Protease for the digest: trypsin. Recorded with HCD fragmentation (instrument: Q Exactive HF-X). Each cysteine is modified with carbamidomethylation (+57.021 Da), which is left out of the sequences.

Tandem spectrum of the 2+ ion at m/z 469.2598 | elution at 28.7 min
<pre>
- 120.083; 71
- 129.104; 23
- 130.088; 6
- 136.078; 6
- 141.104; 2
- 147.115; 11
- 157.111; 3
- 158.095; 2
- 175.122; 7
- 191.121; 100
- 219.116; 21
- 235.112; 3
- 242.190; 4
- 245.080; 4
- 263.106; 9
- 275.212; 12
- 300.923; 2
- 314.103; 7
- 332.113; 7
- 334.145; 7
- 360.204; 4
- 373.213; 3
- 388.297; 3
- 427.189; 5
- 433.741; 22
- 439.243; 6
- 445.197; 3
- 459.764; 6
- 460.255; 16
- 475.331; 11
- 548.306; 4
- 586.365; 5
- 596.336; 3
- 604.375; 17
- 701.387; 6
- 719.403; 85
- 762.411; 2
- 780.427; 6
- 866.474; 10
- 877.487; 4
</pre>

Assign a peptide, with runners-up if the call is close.
AFDESLKK
Assignment confidence: almost certain
Not ruled out: n/a

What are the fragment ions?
[(120.083, "immonium F"), (129.104, "y1-H2O"), (130.088, "y1-NH3"), (147.115, "y1"), (191.121, "a2"), (219.116, "b2"), (235.112, "int FD-CO"), (242.190, "int LK"), (245.080, "int DE"), (263.106, "int FD"), (275.212, "y2"), (314.103, "int DES-H2O"), (332.113, "int DES"), (334.145, "b3"), (360.204, "y6++"), (388.297, "y3"), (433.741, "y7++"), (445.197, "int DESL"), (460.255, "precursor-H2O++"), (475.331, "y4"), (586.365, "y5-H2O"), (604.375, "y5"), (701.387, "y6-H2O"), (719.403, "y6"), (866.474, "y7")]

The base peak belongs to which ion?
At m/z 191.121: a2, corresponding to the first 2 residues (AF), charge 1+, minus CO.

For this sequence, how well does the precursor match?
The theoretical value, m/z 469.2531, yields a relative error of +14.3 ppm.

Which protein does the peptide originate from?
Aldo/keto reductase (CNY62_03035, A0A1D2L5Q5, Brochothrix thermosphacta), residues 91 to 98 (shared; other genes: 1).